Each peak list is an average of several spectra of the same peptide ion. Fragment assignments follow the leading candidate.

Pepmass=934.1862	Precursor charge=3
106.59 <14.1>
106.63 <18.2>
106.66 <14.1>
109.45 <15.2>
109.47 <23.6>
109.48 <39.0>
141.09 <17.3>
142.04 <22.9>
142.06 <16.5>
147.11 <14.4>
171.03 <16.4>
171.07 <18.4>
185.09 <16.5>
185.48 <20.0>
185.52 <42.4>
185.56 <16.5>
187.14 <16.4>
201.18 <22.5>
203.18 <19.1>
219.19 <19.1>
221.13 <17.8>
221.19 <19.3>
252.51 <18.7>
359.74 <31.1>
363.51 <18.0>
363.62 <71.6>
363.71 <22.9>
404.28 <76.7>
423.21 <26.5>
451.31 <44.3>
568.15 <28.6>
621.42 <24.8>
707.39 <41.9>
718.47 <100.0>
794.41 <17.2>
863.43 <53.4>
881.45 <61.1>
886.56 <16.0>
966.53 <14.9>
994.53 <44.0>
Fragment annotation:
  451.31 y1+
  621.42 y3+
  718.47 y4+
  359.74 y4++
  886.56 y6+
  404.28 b1+
  707.39 b4+
  794.41 b5+
  881.45 b6+
  994.53 b7+
  863.43 b6-H2O+
  966.53 a7+
Candidate: [iTRAQ8plex]-VSTDSSLLTTLTFDEPAPGLK[iTRAQ8plex] (prob. 90%)
Modified residues: an iTRAQ 8-plex tag on the N-terminus and an iTRAQ 8-plex tag on K21
Share of listed intensity explained: 46%
Bonds covered: 9 of 20
Protein: Mitochondrial outer membrane protein porin 3 (VDAC3, Q9SMX3)
Protein positions: 71-91

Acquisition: In terms of species, the sample is from Arabidopsis thaliana. The data were collected using HCD fragmentation.